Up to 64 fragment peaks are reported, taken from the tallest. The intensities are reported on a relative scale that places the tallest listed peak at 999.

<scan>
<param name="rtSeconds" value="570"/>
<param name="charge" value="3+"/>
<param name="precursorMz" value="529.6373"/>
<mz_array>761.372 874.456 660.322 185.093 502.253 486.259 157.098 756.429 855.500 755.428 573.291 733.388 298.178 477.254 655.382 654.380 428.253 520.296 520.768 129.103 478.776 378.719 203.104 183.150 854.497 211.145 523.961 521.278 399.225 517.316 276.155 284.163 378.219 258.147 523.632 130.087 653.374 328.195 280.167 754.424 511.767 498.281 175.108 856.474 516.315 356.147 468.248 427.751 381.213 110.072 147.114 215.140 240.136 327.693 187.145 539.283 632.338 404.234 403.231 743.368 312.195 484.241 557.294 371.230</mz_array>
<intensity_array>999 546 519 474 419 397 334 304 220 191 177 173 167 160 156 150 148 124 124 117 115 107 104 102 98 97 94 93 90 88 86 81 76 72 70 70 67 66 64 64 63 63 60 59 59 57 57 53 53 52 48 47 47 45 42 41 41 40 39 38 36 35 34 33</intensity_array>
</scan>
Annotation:
y5	632.338
y6	733.388
b3	328.195
b6	654.380
b6 2+	327.693
b8	854.497
b8 2+	427.751
b2-NH3	240.136
precursor-H2O 3+	523.632
precursor-NH3 3+	523.961
Peptide: QKALVNSITAEKER, fairly high, 90%
Formula: C67H119N21O23; Calculated mass: 1585.8788 Da; Precursor error: +7.1 ppm; Explained intensity: 10%; Bond coverage: 4 of 13; Source protein: Pterin binding enzyme (DEACI_0769, A0A8S0Y358); Protein positions: 90-103; Measured neutral mass: 1585.890 Da; Order taken from the database: Q1-A3, L4-N6, S7-I8, A10-R14

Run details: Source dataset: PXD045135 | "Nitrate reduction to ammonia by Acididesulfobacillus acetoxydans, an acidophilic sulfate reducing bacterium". The sample was prepared from Acididesulfobacillus acetoxydans. The sample was digested using trypsin. MS instrument: Orbitrap Exploris 480 | fragmentation: HCD.